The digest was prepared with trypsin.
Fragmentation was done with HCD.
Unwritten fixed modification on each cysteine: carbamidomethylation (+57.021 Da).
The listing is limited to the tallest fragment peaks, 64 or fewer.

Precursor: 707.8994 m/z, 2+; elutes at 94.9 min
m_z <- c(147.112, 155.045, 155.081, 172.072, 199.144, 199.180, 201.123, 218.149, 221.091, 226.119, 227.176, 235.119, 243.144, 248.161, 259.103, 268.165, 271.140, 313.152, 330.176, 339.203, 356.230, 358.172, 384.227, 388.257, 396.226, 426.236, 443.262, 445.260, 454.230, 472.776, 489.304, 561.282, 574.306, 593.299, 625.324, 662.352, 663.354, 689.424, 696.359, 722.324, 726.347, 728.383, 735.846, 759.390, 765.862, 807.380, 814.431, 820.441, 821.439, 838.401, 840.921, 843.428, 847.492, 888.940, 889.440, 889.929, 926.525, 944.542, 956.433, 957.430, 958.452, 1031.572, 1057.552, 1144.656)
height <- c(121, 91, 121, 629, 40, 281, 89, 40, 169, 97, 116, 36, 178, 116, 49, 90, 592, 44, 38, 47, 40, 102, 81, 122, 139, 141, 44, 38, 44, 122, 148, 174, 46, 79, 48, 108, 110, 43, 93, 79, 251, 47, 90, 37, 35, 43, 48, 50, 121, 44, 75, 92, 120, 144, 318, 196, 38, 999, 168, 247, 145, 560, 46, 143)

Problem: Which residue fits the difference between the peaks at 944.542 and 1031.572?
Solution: The residue mass of serine (S) is 87.032, which matches the gap of 87.030.

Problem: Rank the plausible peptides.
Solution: GNVLSPGTSLTGIAK, 99%

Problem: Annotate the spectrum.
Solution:
- y1, 147.112
- b2-NH3, 155.045
- internal PG, 155.081
- b2, 172.072
- y2-NH3, 201.123
- y2, 218.149
- a3, 243.144
- b3, 271.140
- a4, 356.230
- b4, 384.227
- y4, 388.257
- b5-NH3, 454.230
- y10(2+), 472.776
- y5, 489.304
- b7, 625.324
- y7, 689.424
- y9, 847.492
- y10-H2O, 926.525
- y10, 944.542
- y11, 1031.572
- y12, 1144.656

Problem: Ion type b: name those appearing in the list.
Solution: b2, b3, b4 and b7.